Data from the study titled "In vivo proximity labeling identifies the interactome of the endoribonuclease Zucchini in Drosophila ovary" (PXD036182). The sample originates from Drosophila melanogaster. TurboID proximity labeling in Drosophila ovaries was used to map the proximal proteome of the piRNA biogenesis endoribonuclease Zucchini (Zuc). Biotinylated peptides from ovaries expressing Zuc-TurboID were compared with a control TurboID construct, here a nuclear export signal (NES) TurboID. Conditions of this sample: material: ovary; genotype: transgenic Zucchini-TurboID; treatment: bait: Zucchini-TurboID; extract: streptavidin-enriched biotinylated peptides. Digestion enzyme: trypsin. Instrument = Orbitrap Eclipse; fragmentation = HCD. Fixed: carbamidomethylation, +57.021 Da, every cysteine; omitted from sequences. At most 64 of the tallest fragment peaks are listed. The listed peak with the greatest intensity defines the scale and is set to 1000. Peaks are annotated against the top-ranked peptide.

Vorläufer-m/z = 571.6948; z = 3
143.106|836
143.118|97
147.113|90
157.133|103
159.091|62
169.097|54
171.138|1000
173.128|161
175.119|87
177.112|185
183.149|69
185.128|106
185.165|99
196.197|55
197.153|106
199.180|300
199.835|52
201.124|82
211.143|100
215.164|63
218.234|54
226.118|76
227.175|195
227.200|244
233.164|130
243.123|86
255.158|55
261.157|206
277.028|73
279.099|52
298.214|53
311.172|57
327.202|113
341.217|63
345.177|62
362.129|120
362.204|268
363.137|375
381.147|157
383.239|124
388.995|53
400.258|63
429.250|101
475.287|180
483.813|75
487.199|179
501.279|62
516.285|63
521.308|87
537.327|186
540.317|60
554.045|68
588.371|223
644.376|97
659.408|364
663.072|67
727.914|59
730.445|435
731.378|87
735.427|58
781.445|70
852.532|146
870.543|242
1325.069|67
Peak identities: 147.113 is y1 +K, 261.157 is y2 +N, 362.204 is y3 +T, 475.287 is y4 +I, 588.371 is y5 +L, 659.408 is y6 +A, 730.445 is y7 +A, 227.175 is b2 +IL, 870.543 is b8, 345.177 is y3-NH3, 852.532 is b8-H2O, 199.180 is a2, 298.214 is int. ALI, 429.250 is int. PLFA, 516.285 is int. PLFAS
Rank 1: ILKPLFASIAALITNK (confident)
PTMs: none
Elemental formula: C82H141N19O20
Calculated monoisotopic mass: 1712.0600 Da
Mass error: +1.5 ppm
Explained intensity: 31%
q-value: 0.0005
From protein: Importin-9 (Ipo9, Q9VGP4)
Protein positions: 206-221
Organism: Drosophila melanogaster
Order taken from the database: K3-S8